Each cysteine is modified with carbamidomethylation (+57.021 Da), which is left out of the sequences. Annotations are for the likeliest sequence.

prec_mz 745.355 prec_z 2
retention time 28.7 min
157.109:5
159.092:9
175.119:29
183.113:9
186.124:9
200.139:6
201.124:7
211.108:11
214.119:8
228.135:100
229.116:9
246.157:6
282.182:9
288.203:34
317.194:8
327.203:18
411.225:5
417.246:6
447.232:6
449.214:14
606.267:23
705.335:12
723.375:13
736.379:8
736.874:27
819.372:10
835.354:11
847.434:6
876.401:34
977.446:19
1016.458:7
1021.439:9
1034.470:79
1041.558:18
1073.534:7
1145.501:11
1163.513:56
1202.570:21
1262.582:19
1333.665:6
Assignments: 175.12 [y1 +R], 246.16 [y2 +A], 317.19 [y3 +A], 606.27 [y5 +CE], 705.34 [y6 +V], 819.37 [y7 +N], 876.40 [y8 +G], 977.45 [y9 +T], 1034.47 [y10 +G], 1163.51 [y11 +E], 1262.58 [y12 +V], 228.14 [b2 +LN], 327.20 [b3 +V], 157.11 [y1-H2O], 1016.46 [y10-H2O], 1145.50 [y11-H2O], 211.11 [b2-NH3], 200.14 [a2], 186.12 [int NV-CO], 214.12 [int NV]
Possible peptides:
1) LNVEGTGNVCEAAR (prob. 99%)
Modifications: only the fixed ones | Monoisotopic mass: 1488.6991 Da | Protein's organism: Frankia alni | Observed mass: 1488.695 Da
Probable co-eluting peptide: RYEPTVTPEEIR [z=2] - 288.20 [y2], 417.25 [y3], 449.21 [b3], 847.43 [b7], 1041.56 [y9], 1073.53 [b9], 1202.57 [b10], 1333.67 [y11]

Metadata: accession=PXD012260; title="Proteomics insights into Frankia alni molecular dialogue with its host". Sampled organism(s): Frankia alni ACN14a. Peptides were produced with trypsin as the protease. These spectra were measured on Q Exactive.